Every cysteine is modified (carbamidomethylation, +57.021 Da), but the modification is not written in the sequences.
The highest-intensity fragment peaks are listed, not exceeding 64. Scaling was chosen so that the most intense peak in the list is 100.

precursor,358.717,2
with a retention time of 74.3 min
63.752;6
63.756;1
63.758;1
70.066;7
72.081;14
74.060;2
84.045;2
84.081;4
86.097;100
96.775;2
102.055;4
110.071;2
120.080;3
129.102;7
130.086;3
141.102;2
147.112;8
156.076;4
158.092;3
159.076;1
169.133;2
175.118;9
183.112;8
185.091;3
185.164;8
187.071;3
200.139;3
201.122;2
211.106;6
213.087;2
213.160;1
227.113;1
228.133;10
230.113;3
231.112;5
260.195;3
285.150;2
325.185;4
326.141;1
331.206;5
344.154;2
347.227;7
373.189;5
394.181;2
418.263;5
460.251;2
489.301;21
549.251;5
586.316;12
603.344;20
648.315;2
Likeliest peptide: LNAALSK
Chance of being right: 98%
Calculated mass: 715.4228 Da | Bonds covered: 5 of 6 | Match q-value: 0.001 | Observed mass: 715.419 Da | Residues whose order the peaks leave open: L5-S6
Identified fragments: 147.11 is y1; 347.23 is y3; 418.26 is y4; 489.30 is y5; 603.34 is y6; 228.13 is b2; 129.10 is y1-H2O; 130.09 is y1-NH3; 201.12 is y4-NH3²⁺; 586.32 is y6-NH3; 211.11 is b2-NH3; 200.14 is a2; 84.08 is imm. K-NH3; 86.10 is imm. L/I

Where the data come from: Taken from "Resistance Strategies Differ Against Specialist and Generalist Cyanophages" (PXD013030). Protein cleavage by trypsin. Setup: Q Exactive, HCD.